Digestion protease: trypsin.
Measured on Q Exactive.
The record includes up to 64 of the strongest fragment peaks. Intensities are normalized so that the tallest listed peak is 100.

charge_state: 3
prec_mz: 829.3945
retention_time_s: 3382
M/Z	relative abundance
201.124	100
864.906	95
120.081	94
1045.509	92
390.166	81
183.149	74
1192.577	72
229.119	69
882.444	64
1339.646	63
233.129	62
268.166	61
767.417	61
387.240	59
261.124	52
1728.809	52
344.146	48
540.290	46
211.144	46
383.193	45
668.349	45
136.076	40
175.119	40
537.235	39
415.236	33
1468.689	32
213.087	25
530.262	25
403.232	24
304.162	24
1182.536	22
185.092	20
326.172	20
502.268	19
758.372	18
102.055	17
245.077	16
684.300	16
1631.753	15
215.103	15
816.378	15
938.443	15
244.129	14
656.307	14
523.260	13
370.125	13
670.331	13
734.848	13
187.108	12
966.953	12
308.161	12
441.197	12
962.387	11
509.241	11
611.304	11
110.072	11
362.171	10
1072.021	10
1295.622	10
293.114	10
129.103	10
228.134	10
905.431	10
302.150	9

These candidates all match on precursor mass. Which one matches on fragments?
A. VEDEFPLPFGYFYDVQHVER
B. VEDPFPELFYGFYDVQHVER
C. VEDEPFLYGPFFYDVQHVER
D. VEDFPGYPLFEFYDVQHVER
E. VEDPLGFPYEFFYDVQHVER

VEDPLGFPYEFFYDVQHVER, choice E.

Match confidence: high
Ions assigned: 201.124 = a2, 864.906 = y13^2, 120.081 = immonium F, 1045.509 = y8, 390.166 = internal PYE, 183.149 = internal PL-CO, 1192.577 = y9, 229.119 = b2, 882.444 = y7, 1339.646 = y10, 233.129 = internal PY-CO, 268.166 = internal PLG, 767.417 = y6, 261.124 = internal PY, 1728.809 = y13, 344.146 = b3, 540.290 = y4, 211.144 = internal PL, 383.193 = internal DPLG, 668.349 = y5, 136.076 = immonium Y, 175.119 = y1, 537.235 = internal FPYE, 415.236 = internal PLGF, 1468.689 = y11, 213.087 = internal DP, 403.232 = y3, 304.162 = y2, 185.092 = internal DP-CO, 326.172 = internal DPL, 758.372 = b7, 102.055 = immonium E, 245.077 = internal ED, 684.300 = internal PYEFF, 1631.753 = y12, 215.103 = internal DV, 816.378 = y12^2, 938.443 = y14^2, 523.260 = y8^2, 670.331 = y10^2, 734.848 = y11^2, 187.108 = internal DV-CO, 966.953 = y15^2, 441.197 = b4, 611.304 = b6, 110.072 = immonium H, 1072.021 = y17^2, 293.114 = internal YE, 228.134 = internal VQ, 302.150 = internal GFP